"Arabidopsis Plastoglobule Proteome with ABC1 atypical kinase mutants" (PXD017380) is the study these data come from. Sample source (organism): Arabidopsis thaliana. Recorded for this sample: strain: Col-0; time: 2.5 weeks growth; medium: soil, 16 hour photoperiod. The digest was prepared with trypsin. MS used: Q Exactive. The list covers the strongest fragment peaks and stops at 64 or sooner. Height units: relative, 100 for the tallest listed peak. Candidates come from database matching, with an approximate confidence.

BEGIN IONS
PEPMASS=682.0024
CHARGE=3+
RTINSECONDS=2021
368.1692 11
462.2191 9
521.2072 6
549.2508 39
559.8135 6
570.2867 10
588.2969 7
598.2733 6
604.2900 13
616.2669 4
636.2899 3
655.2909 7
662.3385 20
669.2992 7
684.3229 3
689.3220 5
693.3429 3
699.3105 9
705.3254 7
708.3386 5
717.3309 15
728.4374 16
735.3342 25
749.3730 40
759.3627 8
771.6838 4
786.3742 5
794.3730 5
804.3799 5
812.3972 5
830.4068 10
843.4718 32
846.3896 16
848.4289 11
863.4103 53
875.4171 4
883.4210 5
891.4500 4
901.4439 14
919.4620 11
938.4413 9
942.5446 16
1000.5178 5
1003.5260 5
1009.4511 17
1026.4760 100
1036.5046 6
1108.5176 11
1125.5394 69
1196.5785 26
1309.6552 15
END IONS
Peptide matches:
#1 TISTQGM(ox)LAVYNSLSEEGK | confident, 99%
Monoisotopic mass: 2042.9830 Da
Intensity explained: 71%
Backbone bonds with an ion: 10 of 18
Organism: Arabidopsis thaliana
Explained peaks:
1026.4760  y9
1125.5394  y10
863.4103  y8
749.3730  y7
549.2508  y5
1196.5785  y11
735.3342  b7
662.3385  y6
1009.4511  y9-NH3
846.3896  y8-NH3
717.3309  b7-H2O
1309.6552  y12
901.4439  b9-H2O
848.4289  b8
919.4620  b9
1108.5176  y10-NH3
570.2867  b6-H2O
830.4068  b8-H2O
462.2191  y4
588.2969  b6
1000.5178  b10-H2O
812.3972  y15-H2O^2